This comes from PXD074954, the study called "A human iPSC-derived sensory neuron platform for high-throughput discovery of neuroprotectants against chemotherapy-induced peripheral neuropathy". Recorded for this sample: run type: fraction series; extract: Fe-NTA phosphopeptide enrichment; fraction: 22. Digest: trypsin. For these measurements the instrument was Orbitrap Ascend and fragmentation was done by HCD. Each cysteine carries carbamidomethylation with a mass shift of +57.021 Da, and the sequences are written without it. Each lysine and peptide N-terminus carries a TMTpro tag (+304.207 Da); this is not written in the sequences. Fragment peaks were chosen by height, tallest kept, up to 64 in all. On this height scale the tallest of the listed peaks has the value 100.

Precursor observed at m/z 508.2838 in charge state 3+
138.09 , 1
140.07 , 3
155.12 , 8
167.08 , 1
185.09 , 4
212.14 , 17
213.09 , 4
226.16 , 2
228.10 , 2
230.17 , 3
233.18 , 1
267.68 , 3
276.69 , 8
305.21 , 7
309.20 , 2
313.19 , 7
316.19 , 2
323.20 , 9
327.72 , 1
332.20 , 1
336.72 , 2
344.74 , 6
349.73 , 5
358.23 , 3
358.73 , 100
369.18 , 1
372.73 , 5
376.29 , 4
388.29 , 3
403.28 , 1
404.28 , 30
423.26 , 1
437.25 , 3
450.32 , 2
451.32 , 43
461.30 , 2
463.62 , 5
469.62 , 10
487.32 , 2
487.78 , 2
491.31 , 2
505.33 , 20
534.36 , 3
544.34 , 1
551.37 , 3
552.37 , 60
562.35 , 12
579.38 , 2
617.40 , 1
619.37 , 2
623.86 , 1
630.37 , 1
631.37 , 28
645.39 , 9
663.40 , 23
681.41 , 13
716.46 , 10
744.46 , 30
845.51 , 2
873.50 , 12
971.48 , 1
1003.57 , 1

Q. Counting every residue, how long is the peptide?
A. Residue count: 8.

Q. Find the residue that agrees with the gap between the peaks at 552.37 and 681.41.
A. The difference is 129.04, which corresponds to glutamate (E), residue mass 129.04.

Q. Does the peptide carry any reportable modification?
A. Yes; phosphorylation on S4.

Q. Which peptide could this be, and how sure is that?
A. VTGS(+79.97)LETK - 99%

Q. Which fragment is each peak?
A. 552.37: y2 | 451.32: y1 | 744.46: b5-H3PO4 | 404.28: b1 | 631.37: b4-H3PO4 | 663.40: y3-H2O | 505.33: b2 | 681.41: y3 | 873.50: b6-H3PO4 | 562.35: b3 | 276.69: y2(2+) | 305.21: cleaved tag | 376.29: a1 | 534.36: a3 | 267.68: y2-H2O(2+) | 226.16: y1(2+) | 487.32: b2-H2O | 332.20: y3-H2O(2+) | 544.34: b3-H2O | 971.48: b6

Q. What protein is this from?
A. Non-selective voltage-gated ion channel VDAC1 (VDAC1, P21796), residues 54 to 61.

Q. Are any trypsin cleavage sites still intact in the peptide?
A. There are none.

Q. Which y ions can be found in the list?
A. y1, y2 and y3.